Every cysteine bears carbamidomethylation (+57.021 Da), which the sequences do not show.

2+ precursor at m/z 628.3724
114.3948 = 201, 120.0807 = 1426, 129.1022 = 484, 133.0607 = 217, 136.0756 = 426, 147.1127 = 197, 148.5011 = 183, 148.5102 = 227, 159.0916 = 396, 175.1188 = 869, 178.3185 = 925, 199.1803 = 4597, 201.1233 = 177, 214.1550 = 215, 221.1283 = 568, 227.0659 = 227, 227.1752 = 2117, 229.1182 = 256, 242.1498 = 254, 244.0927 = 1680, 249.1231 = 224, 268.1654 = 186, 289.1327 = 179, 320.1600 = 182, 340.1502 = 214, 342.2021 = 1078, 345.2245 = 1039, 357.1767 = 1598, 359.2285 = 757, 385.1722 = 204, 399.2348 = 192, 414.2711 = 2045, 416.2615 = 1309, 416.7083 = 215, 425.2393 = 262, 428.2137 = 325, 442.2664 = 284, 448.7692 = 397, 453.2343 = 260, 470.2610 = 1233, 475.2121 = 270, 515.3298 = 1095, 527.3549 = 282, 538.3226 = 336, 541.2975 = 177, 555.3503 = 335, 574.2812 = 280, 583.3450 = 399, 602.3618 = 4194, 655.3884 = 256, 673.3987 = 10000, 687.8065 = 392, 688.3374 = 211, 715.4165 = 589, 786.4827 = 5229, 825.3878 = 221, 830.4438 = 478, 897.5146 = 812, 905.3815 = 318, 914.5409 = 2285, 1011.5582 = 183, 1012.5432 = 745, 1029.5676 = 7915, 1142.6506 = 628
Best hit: LLDQLASVAGLR (prob. 0.99)
Modified residues: none | Chemical formula: C55H98N16O17 | Calculated monoisotopic mass: 1254.7296 Da | Error: +0.5 ppm | Matched intensity: 79%
Ion assignments: y1 at 175.1188, y3 at 345.2245, y4 at 416.2615, y5 at 515.3298, y6 at 602.3618, y7 at 673.3987, y8 at 786.4827, y9 at 914.5409, y10 at 1029.5676, y11 at 1142.6506, b2 at 227.1752, b3 at 342.2021, b4 at 470.2610, b5 at 583.3450, y4-17 at 399.2348, y7-18 at 655.3884, y9-17 at 897.5146, y9-18^2+ at 448.7692, y10-18 at 1011.5582, y10-17 at 1012.5432, b4-17 at 453.2343, a2 at 199.1803, a4 at 442.2664, a5 at 555.3503, internal-LD-28 at 201.1233, internal-QL-28 at 214.1550, internal-LD at 229.1182, internal-QL at 242.1498, internal-DQ at 244.0927, internal-LDQ at 357.1767, internal-DQLA at 428.2137

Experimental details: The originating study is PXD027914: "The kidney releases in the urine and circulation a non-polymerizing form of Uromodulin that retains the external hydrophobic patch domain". The sample: organism: Homo sapiens; method: Orbitrap Fusion Lumos, trypsin digest, EThcD. Peptides were generated by digestion with trypsin. Acquired with HCD fragmentation.